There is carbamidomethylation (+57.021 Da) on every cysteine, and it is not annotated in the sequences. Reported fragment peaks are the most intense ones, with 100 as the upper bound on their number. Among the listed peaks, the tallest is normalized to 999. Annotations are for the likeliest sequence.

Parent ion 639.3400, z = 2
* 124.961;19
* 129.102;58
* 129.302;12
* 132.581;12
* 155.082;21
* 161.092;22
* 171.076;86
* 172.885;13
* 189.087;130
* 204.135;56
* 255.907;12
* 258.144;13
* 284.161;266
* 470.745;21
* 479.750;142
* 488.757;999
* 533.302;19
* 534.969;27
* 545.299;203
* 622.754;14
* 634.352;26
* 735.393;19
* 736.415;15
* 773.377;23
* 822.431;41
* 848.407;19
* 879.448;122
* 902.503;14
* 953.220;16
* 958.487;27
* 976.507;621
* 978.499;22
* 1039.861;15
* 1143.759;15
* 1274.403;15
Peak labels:
- y10²⁺, 488.757
- y10, 976.507
- b3-H2O, 284.161
- y11²⁺, 545.299
- y10-H2O²⁺, 479.750
- b2, 189.087
- y9, 879.448
- b2-H2O, 171.076
- y1-H2O, 129.102
- y2, 204.135
- y8, 822.431
- y10-H2O, 958.487
- y6, 634.352
- a2, 161.092
- PG internal, 155.082
- y7, 735.393
- y5, 533.302
Candidate peptides:
* STLPGSTTSNKGK, probability 99%
Formula: C52H92N16O21
Explained intensity: 91%
Precursor neutral mass: 1276.665 Da
Residues the ladder does not order: S1-T2, S9-K11, G12-K13

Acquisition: The sample derives from Homo sapiens. The proteins underwent trypsin digestion. How were the ions fragmented? By HCD.